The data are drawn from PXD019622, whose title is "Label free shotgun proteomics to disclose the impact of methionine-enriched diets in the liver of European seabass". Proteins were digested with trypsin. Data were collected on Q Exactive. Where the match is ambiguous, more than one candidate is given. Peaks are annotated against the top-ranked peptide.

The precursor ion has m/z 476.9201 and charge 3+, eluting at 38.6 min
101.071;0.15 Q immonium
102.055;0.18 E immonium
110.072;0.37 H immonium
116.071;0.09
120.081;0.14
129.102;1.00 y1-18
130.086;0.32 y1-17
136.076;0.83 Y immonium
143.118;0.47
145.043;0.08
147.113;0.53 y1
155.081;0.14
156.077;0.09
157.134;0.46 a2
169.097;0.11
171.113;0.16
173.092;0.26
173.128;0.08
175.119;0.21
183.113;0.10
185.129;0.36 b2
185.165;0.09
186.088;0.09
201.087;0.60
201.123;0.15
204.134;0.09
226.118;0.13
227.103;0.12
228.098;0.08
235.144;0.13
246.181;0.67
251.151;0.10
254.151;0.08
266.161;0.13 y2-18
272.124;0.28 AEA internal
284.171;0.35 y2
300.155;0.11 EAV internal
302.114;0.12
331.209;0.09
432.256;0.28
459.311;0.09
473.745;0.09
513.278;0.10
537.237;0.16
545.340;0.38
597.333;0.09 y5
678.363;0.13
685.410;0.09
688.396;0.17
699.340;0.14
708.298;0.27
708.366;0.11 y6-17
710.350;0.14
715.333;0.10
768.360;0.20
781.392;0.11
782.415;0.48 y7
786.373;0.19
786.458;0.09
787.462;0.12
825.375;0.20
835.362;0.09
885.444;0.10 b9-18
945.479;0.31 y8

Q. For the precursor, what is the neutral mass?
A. Using (m/z − 1.00728) × 3, the mass is 1427.738 Da.

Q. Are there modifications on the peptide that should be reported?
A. No, none.

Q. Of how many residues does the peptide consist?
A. Residues: 13.

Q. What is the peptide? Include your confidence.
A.
* LAEAVYGQAEIHK, 99%
Looks chimeric with: IRQDADSVITVGR [z=3] - y1 = 175.119, y3 = 331.209, y4 = 432.256, b4 = 513.278, y5 = 545.340, b6 = 699.340, b7 = 786.373